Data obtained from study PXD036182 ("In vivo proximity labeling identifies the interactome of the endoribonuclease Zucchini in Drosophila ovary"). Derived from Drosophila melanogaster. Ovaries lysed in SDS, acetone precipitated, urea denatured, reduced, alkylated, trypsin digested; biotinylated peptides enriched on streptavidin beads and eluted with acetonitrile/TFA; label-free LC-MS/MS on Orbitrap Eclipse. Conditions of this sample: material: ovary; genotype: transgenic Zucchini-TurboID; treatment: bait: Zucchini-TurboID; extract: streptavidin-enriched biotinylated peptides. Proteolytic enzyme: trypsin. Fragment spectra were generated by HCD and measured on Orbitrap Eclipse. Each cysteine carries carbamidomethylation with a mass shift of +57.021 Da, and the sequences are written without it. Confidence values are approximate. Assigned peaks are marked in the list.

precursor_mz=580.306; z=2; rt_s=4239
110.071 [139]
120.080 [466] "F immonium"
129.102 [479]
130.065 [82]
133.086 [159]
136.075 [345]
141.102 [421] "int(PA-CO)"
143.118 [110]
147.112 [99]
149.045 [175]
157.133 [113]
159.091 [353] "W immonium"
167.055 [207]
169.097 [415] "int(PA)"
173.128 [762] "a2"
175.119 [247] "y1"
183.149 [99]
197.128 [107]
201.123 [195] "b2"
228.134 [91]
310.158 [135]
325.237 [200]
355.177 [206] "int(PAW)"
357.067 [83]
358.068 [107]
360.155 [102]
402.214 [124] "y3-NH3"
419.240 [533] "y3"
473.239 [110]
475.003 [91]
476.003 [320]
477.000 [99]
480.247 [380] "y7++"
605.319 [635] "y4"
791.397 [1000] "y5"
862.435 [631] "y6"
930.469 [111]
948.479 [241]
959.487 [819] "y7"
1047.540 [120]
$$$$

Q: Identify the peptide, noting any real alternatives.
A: SLPAWWPFR (confidence 99%)

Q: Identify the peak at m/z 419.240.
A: The identity of the m/z 419.240 peak is y3: the last 3 residues (PFR), charge 1+.

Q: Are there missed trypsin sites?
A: Zero.

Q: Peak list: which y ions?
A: y1, y3, y4, y5, y6 and y7.